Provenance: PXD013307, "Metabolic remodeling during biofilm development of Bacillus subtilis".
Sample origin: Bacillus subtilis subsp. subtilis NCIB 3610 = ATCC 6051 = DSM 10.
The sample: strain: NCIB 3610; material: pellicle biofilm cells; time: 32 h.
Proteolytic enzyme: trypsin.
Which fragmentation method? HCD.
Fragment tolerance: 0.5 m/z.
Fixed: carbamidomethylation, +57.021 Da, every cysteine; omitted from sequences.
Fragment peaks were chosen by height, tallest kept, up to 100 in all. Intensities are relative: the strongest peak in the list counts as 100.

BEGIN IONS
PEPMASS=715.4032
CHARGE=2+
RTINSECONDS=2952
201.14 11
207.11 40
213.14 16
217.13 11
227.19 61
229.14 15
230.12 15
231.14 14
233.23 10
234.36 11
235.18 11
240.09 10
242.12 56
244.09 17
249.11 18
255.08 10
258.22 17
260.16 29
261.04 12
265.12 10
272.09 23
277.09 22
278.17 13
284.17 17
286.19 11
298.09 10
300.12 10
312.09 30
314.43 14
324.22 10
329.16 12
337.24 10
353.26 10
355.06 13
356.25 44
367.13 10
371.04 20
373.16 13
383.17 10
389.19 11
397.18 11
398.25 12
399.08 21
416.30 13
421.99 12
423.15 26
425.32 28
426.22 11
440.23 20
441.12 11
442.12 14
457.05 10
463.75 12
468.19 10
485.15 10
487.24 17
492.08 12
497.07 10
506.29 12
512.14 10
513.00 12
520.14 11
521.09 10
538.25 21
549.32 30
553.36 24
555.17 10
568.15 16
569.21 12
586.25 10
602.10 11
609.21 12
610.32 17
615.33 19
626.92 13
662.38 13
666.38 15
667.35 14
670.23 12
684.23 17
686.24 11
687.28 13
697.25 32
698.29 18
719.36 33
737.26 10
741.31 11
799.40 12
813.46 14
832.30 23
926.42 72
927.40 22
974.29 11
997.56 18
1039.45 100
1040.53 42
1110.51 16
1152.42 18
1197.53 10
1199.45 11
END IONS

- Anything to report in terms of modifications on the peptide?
  No, none.

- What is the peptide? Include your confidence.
  ILEMKPDVILAST (high, 99%)

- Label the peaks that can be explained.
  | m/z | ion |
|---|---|
| 207.11 | y2 |
| 278.17 | y3 |
| 227.19 | b2 |
| 356.25 | b3 |
| 487.24 | b4 |
| 615.33 | b5 |
| 926.42 | b8 |
| 1039.45 | b9 |
| 260.16 | y3-H2O |
| 373.16 | y4-H2O |
| 927.40 | b8 M+1 |
| 1040.53 | b9 M+1 |

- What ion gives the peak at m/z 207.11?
  The ion at m/z 207.11 is y2, corresponding to the last 2 residues (ST), charge 1+.

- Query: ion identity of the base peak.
  Ion b9 is the peak at m/z 1039.45: the first 9 residues (ILEMKPDVI), charge 1+.

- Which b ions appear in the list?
  b2, b3, b4, b5, b8 and b9.

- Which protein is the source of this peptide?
  Iron-uptake system-binding protein (feuA, P40409), residues 111 to 123.